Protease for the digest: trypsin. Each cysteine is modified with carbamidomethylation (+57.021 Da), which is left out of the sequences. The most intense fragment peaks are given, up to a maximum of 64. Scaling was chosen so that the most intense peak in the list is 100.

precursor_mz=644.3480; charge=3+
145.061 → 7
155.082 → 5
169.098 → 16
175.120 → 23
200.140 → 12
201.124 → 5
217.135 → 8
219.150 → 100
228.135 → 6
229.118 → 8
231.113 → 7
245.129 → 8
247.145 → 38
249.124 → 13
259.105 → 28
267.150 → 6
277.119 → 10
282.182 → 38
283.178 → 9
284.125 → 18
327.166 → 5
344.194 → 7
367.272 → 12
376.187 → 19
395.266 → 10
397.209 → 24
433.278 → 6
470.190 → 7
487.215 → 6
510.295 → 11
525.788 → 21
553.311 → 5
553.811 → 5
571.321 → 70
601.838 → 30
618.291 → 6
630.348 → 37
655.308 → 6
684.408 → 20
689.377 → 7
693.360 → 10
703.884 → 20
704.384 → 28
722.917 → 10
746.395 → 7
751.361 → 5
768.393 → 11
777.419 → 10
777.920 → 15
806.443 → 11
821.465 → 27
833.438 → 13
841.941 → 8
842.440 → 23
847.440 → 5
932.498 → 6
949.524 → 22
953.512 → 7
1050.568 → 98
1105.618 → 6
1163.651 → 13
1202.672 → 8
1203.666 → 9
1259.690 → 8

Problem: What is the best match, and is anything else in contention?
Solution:
* SGNIDPALIPFIMEKTGK | 0.85
* SGNLDPALIPFIMEKTGK | 0.15
The I/L forms fit the peaks equally well.

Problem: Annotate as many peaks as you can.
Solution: 145.061 b2 | 231.113 a3 | 259.105 b3 | 282.182 internal-PAL | 284.125 internal-DPA | 395.266 internal-PALI | 397.209 internal-IDPA | 433.278 y4 | 470.190 b5-17 | 487.215 b5 | 525.788 y9^2 | 655.308 b7 | 693.360 y6 | 722.917 y13^2 | 746.395 internal-PFIMEK | 751.361 b8-17 | 768.393 b8 | 806.443 y7 | 953.512 y8 | 1050.568 y9 | 1163.651 y10
Likely also present: FVEFFGPGVQHLPLADR, 3+, precursor 643.67. Ions: 175.120 y1 | 247.145 b2 | 376.187 b3 | 571.321 y5 | 684.408 y6 | 821.465 y7 | 949.524 y8 | 1105.618 y10 | 1202.672 y11 | 1259.690 y12